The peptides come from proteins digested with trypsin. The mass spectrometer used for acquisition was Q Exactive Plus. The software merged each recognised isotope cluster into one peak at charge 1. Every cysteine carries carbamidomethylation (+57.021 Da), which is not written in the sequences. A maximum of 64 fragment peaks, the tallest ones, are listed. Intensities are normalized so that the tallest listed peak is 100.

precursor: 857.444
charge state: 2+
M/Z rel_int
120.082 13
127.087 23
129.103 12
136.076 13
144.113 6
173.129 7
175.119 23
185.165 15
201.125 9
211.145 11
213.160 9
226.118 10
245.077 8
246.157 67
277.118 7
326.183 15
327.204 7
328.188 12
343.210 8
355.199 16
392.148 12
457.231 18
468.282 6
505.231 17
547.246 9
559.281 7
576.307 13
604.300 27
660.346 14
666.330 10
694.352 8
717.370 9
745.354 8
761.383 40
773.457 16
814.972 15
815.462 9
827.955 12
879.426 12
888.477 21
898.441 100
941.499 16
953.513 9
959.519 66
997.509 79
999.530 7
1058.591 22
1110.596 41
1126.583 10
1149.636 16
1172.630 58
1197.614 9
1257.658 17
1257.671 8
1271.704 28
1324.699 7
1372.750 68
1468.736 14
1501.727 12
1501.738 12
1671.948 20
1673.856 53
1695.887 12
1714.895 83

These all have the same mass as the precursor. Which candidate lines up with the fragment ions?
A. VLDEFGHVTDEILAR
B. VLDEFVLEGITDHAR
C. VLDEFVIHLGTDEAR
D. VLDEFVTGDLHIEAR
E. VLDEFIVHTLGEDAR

Candidate E.

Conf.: 0.99
Explained peaks: 120.08 imm. F, 175.12 y1, 185.17 a2, 213.16 b2, 246.16 y2, 328.19 b3, 392.15 internal DEF, 457.23 b4, 505.23 internal LDEF, 547.25 y5, 576.31 a5, 604.30 b5, 761.38 y7, 898.44 y8, 953.51 b8, 997.51 y9, 1110.60 y10, 1149.64 b10-H2O, 1257.66 y11, 1468.74 b13, 1501.73 y13